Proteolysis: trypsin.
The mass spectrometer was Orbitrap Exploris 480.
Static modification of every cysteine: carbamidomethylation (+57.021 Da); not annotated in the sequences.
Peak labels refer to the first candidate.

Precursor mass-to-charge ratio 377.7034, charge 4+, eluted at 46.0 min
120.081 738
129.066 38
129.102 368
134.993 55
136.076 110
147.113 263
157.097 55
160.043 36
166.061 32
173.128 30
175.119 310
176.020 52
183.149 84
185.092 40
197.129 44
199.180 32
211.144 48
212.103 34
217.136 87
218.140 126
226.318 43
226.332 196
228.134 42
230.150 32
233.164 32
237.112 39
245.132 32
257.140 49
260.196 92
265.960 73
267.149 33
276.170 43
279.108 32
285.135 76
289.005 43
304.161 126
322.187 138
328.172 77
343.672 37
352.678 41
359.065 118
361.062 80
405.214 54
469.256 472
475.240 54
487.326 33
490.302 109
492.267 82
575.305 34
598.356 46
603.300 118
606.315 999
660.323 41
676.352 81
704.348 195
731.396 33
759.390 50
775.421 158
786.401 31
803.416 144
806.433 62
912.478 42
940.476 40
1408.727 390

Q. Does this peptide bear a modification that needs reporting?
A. No, nothing to report.

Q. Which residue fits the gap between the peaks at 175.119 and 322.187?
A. The difference is 147.068, which corresponds to phenylalanine (F), residue mass 147.068.

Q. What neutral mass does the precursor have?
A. Using (m/z − 1.00728) × 4, the mass is 1506.784 Da.

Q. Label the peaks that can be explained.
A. [(175.119, "y1 +R"), (322.187, "y2 +F"), (469.256, "y3 +F"), (606.315, "y4 +H"), (806.433, "y6 +TV"), (676.352, "y10^2"), (1408.727, "y11 +G"), (157.097, "b2 +VG"), (803.416, "b7"), (129.102, "a2"), (775.421, "a7"), (257.140, "internal-HF-28"), (285.135, "internal-HF"), (328.172, "internal-GNR"), (475.240, "internal-GNRF"), (120.081, "Imm-F")]

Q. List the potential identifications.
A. {"VGNRFQTVHFFR": "very strong"}

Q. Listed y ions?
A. y1, y2, y3, y4, y6, y10 and y11.